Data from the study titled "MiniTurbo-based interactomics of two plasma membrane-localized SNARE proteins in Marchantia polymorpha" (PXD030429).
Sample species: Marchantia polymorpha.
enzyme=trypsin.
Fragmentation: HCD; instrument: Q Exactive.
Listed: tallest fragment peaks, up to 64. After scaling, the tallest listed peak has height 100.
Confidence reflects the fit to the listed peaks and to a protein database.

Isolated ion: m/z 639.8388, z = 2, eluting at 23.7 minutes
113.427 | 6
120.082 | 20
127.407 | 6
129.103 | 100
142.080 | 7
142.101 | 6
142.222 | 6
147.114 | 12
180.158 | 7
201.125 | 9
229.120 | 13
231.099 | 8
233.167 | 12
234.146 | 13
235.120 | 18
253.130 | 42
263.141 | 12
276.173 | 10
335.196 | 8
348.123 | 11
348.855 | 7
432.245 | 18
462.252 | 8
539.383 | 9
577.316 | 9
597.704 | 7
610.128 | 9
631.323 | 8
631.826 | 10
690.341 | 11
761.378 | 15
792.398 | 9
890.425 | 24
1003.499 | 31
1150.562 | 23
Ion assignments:
  147.11 y1 +K
  234.15 y2 +S
  335.20 y3 +T
  432.25 y4 +P
  690.34 y7 +GNS
  761.38 y8 +A
  890.43 y9 +E
  1003.50 y10 +I
  1150.56 y11 +F
  276.17 b2 +KF
  129.10 y1-H2O
  631.32 precursor-NH3^2
  120.08 immonium F
  631.83 precursor-NH3^2 13C
Sequence: KFIEAGNSPTSK [99%]
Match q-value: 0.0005 | Order not fixed by the main ion series: G6-S8